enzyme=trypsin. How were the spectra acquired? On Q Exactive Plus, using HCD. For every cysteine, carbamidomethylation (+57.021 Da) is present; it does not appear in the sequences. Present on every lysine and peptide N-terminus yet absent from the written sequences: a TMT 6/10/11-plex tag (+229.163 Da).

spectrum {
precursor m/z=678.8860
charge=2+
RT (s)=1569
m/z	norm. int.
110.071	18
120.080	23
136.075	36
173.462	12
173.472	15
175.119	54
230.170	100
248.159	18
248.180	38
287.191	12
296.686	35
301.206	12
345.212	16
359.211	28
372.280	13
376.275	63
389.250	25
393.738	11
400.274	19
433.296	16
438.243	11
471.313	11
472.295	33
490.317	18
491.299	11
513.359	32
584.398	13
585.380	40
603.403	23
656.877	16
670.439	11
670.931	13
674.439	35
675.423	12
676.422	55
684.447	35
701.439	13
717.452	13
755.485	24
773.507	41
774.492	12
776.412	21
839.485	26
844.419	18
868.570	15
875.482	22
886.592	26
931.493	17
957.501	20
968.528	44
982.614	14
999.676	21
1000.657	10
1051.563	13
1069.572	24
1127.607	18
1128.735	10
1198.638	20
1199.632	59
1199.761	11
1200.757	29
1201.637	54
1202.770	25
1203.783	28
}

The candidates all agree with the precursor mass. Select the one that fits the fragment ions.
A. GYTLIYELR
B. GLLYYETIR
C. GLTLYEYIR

GLLYYETIR, listed as B. Matched ions (b and y): 3 for A, 11 for B and 5 for C.

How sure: 0.99
Assigned peaks: imm Y = 136.075 | y1 = 175.119 | tag ion = 230.170 | b1 = 287.191 | a2 = 372.280 | y3 = 389.250 | b2 = 400.274 | b3 = 513.359 | b4 = 676.422 | b5 = 839.485 | y6 = 844.419 | y7 = 957.501 | b6 = 968.528 | b7-H2O = 1051.563 | b7 = 1069.572